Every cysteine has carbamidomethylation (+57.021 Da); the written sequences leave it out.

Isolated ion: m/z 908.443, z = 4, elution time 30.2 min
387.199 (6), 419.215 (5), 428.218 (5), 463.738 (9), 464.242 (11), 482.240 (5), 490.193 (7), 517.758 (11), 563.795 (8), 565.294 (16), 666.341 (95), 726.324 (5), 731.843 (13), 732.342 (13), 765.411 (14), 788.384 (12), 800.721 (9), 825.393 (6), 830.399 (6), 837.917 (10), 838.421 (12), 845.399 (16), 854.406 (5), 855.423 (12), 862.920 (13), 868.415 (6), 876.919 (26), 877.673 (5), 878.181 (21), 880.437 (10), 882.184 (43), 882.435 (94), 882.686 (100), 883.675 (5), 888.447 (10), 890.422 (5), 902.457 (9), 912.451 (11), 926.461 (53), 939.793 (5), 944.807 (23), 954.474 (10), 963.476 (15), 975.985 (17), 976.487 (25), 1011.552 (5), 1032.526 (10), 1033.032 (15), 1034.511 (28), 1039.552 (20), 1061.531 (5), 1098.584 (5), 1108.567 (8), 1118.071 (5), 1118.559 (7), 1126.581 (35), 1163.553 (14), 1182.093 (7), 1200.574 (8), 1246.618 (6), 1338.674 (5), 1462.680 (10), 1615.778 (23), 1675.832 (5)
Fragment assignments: no assignments
Plausible peptides: not identified
Observed mass: 3629.743 Da

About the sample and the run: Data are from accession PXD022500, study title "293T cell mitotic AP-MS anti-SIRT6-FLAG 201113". Source species: Homo sapiens. Sample conditions: strain: HEK293T; material: cells; treatment: paclitaxel (mitotic arrest); time: mitosis; medium: DMEM with 10% fetal bovine serum; extract: anti-FLAG immunoprecipitation, in-gel digest. Protease: trypsin. The instrument was Q Exactive HF, and the fragmentation method was HCD.